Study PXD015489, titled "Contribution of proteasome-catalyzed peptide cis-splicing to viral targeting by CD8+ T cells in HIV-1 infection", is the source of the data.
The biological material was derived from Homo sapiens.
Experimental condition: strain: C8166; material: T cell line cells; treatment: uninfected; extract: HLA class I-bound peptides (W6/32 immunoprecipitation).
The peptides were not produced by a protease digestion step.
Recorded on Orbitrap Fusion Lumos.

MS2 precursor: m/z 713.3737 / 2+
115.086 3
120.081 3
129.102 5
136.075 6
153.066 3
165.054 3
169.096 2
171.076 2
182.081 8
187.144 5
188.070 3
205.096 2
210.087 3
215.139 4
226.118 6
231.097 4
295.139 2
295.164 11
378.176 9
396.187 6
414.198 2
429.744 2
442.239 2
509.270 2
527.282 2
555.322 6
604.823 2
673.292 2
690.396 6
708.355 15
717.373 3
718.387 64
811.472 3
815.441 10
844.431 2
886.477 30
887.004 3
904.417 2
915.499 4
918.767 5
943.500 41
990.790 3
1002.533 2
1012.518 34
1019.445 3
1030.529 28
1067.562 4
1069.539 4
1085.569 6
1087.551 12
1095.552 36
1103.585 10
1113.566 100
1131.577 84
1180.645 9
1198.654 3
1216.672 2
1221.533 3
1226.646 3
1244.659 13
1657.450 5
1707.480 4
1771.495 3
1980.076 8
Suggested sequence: VADRLYPAGSTIY
Match probability: 0.99
Calculated monoisotopic mass: 1424.7300 Da
Mass error: +2.0 ppm
Share of listed intensity explained: 74%
Cleavages seen: 9 of 12
Protein: Mucin-5AC (MUC5AC, P98088)
Residues: 4786-4798
Species: Homo sapiens
Observed mass: 1424.733 Da
Order not shown by the fragments: V1-R4
Peaks accounted for: 182.081 = y1; 295.164 = y2; 708.355 = y7; 442.239 = b4; 555.322 = b5; 718.387 = b6; 815.441 = b7; 886.477 = b8; 943.500 = b9; 1030.529 = b10; 1131.577 = b11; 1244.659 = b12; 1012.518 = b10-18; 1113.566 = b11-18; 1226.646 = b12-18; 690.396 = a6; 915.499 = a9; 1002.533 = a10; 1103.585 = a11; 1216.672 = a12; 169.096 = PA internal; 187.144 = TI-28 internal; 215.139 = TI internal; 226.118 = PAG internal; 414.198 = PAGST internal; 527.282 = PAGSTI internal; 136.075 = immonium Y